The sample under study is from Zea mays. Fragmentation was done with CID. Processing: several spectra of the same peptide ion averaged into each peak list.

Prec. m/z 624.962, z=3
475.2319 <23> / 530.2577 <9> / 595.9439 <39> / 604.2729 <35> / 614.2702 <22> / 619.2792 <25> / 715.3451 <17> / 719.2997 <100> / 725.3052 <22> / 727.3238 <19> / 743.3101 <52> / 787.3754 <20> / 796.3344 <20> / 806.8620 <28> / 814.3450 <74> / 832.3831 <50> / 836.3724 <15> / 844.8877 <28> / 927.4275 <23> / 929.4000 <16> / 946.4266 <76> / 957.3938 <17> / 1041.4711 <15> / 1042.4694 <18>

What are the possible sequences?
SPDGSGLEALNLDEYHR
Estimated confidence: 98%
Next best: none

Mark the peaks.
475.2319 -> y3, 530.2577 -> y8²⁺, 595.9439 -> y16³⁺, 604.2729 -> y4, 614.2702 -> b7, 619.2792 -> parent-NH3³⁺, 715.3451 -> y12²⁺, 719.2997 -> y5, 725.3052 -> b8-H2O, 743.3101 -> b8, 787.3754 -> y14²⁺, 796.3344 -> b9-H2O, 814.3450 -> b9, 832.3831 -> y6, 836.3724 -> y15-NH3²⁺, 844.8877 -> y15²⁺, 927.4275 -> b10, 929.4000 -> y7-NH3, 946.4266 -> y7, 1041.4711 -> b11, 1042.4694 -> b11 iso1